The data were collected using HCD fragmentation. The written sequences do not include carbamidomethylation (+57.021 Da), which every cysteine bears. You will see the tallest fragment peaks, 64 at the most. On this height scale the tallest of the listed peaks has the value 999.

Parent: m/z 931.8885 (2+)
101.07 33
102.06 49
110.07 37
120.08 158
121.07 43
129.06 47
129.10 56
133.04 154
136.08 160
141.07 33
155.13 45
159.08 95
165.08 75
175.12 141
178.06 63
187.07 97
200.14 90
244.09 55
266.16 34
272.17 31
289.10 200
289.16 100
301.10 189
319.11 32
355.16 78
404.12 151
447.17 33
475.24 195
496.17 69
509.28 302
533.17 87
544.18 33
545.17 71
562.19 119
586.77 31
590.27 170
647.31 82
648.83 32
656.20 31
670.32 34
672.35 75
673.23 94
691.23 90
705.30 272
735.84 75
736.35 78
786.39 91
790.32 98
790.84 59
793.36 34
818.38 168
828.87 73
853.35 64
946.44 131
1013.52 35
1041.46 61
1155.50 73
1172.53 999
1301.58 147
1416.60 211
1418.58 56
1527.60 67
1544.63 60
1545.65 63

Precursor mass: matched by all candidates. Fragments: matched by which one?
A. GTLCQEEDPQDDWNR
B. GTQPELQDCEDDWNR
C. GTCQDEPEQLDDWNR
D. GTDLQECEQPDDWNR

Option C. Matches among the b and y ions: 6 for A, 6 for B, 16 for C and 6 for D.

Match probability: 99%
What each peak is:
* 1172.53 = y9
* 705.30 = y5
* 1416.60 = y11
* 289.10 = int. CQ
* 475.24 = y3
* 301.10 = b3-18
* 590.27 = y4
* 818.38 = y6
* 133.04 = immonium C(cam)
* 404.12 = int. CQD
* 1301.58 = y10
* 175.12 = y1
* 946.44 = y7
* 562.19 = b5
* 289.16 = y2
* 159.08 = b2
* 673.23 = b6-18
* 691.23 = b6
* 533.17 = int. CQDE
* 355.16 = int. PEQ
* 1155.50 = y9-17
* 545.17 = b5-17
* 244.09 = int. QD
* 102.06 = immonium E
* 101.07 = immonium Q
* 141.07 = b2-18
* 544.18 = b5-18
* 447.17 = b4
* 319.11 = b3
* 586.77 = y9^2